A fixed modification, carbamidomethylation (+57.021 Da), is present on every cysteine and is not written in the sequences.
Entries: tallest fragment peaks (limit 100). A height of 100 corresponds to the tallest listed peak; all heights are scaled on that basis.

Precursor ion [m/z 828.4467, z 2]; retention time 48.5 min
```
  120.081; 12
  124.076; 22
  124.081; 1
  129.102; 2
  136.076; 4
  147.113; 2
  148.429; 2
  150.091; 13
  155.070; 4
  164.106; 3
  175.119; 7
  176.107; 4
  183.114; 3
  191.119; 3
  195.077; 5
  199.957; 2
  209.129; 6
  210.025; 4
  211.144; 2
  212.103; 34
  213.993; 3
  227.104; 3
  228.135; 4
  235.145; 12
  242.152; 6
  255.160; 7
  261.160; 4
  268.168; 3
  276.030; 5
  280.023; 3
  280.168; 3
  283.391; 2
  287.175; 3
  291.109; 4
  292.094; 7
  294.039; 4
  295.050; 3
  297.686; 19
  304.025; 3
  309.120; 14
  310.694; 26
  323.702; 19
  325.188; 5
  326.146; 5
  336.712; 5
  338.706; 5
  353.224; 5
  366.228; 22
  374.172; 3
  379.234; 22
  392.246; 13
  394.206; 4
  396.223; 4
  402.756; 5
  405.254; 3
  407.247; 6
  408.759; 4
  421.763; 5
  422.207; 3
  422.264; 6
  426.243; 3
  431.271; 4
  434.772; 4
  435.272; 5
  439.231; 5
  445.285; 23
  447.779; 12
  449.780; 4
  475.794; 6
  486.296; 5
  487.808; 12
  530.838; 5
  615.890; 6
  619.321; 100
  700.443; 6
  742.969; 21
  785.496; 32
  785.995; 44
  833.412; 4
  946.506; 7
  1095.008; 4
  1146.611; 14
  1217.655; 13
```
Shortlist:
* NPNLASLIVDPEFAR (confidence 99%)
PTMs: none
Monoisotopic mass: 1654.8679 Da
Bond coverage: 8 of 14
Measured neutral mass: 1654.879 Da
Order not fixed by the main ion series: N1-P2, S6-L7, V9-D10, P11-A14
Annotated peaks:
mz,ion
120.081,immonium F
175.119,y1
195.077,b2-NH3
212.103,b2
309.120,b3-NH3
325.188,int PNL
326.146,b3
374.172,int PEF
396.223,int PNLA
422.207,b4-NH3
439.231,b4
619.321,y5
833.412,y7
946.506,y8
1146.611,y10
1217.655,y11

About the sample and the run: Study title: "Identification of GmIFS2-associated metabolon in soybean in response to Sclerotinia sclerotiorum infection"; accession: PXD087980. Sample organism: Glycine max. The sample: strain: Williams 82; material: stem; genotype: GmIFS2-YFP transgenic; treatment: Sclerotinia sclerotiorum infection; extract: anti-GFP co-immunoprecipitation. Digestion enzyme: trypsin. Spectra were acquired on Q Exactive.